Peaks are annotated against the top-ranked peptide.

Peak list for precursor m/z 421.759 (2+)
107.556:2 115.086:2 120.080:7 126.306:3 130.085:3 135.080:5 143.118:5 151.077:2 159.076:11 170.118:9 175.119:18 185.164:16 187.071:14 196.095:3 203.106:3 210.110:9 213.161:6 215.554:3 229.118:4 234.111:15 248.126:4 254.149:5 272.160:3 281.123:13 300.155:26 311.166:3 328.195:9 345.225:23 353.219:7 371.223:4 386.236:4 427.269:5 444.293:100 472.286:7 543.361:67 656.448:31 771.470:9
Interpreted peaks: 159.076 a2, 175.119 y1, 185.164 internal-IV-CO, 187.071 b2, 213.161 internal-IV, 229.118 internal-DI, 272.160 a3, 300.155 b3, 328.195 y3-NH3, 345.225 y3, 386.236 y7++, 427.269 y4-NH3, 444.293 y4, 543.361 y5, 656.448 y6, 771.470 y7
Top hit: ADIVVGLR
Probability: 45%
Other contenders: ADVIVGLR, probability 30%
These differ by one swap of neighbours.

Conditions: Proteins were digested with trypsin.